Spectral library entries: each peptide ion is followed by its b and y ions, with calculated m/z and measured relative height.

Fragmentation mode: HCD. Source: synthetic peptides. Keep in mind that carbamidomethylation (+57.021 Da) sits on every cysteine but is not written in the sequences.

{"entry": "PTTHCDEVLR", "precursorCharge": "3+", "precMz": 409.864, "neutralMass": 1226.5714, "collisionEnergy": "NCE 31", "masses": [175.119, 199.108, 219.111, 288.203, 356.640, 387.271, 437.214, 464.719, 515.243, 516.314, 565.767, 597.245, 631.341, 791.372, 841.315, 928.431], "heights": [1000, 83, 25, 485, 53, 80, 46, 180, 99, 89, 120, 7, 159, 169, 33, 44], "ann": ["y1", "b2", "b4++", "y2", "b6++", "y3", "b4", "y7++", "y8++", "y4", "y9++", "b5", "y5", "y6", "b7", "y7"]}

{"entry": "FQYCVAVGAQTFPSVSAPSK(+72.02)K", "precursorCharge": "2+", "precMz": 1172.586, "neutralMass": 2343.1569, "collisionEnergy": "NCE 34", "masses": [147.113, 276.134, 347.229, 439.198, 531.314, 599.228, 602.351, 689.383, 788.451, 925.424, 972.536, 1119.604, 1220.652, 1419.748, 1476.769, 1575.838, 1646.875], "heights": [39, 741, 129, 192, 1000, 53, 256, 446, 89, 82, 780, 181, 110, 87, 356, 108, 111], "ann": ["y1", "b2", "y2", "b3", "y4", "b4", "y5", "y6", "y7", "b8", "y9", "y10", "y11", "y13", "y14", "y15", "y16"]}

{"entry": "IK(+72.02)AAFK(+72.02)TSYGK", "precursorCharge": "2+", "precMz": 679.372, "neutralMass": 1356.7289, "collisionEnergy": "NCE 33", "masses": [147.113, 204.134, 314.207, 367.198, 385.245, 454.230, 456.282, 555.277, 622.830, 755.393, 902.462, 904.514, 973.499, 1044.536, 1244.652], "heights": [125, 116, 424, 89, 191, 190, 62, 340, 73, 176, 241, 13, 424, 1000, 139], "ann": ["y1", "y2", "b2", "y3", "b3", "y4", "b4", "y5", "y10++", "y6", "y7", "b7", "y8", "y9", "y10"]}

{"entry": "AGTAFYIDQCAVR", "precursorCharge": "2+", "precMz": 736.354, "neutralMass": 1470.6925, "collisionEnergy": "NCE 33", "masses": [129.066, 175.119, 230.114, 274.187, 301.151, 345.224, 431.216, 505.255, 611.282, 633.314, 748.341, 861.425, 1024.488, 1171.556, 1242.594], "heights": [22, 270, 178, 29, 83, 40, 19, 71, 15, 397, 541, 638, 1000, 628, 105], "ann": ["b2", "y1", "b3", "y2", "b4", "y3", "y7++", "y4", "b6", "y5", "y6", "y7", "y8", "y9", "y10"]}

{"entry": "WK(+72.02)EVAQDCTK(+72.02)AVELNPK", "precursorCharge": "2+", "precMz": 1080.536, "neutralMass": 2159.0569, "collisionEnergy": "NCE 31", "masses": [147.113, 244.166, 358.208, 387.203, 471.293, 516.245, 595.761, 600.335, 615.314, 686.351, 699.404, 770.441, 814.409, 929.436, 970.557, 1190.515, 1390.631, 1560.736], "heights": [187, 487, 438, 900, 137, 1000, 22, 215, 376, 98, 251, 351, 209, 59, 121, 9, 23, 63], "ann": ["y1", "y2", "y3", "b2", "y4", "b3", "b9++", "y5", "b4", "b5", "y6", "y7", "b6", "b7", "y8", "b9", "b10", "b12"]}

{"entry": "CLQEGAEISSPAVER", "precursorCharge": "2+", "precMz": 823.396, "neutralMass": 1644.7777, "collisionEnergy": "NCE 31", "masses": [175.119, 274.122, 304.162, 402.181, 429.738, 474.267, 531.223, 558.288, 571.320, 588.245, 658.352, 686.839, 743.381, 745.384, 788.324, 858.468, 901.408, 987.511, 1058.548, 1075.472, 1115.569, 1243.562, 1244.612, 1372.670], "heights": [566, 701, 94, 848, 4, 44, 202, 29, 418, 48, 369, 25, 24, 1000, 166, 586, 11, 438, 308, 18, 800, 4, 581, 255], "ann": ["y1", "b2", "y2", "b3", "y8++", "y4", "b4", "y11++", "y5", "b5", "y6", "y13++", "y14++", "y7", "b7", "y8", "b8", "y9", "y10", "b10", "y11", "b12", "y12", "y13"]}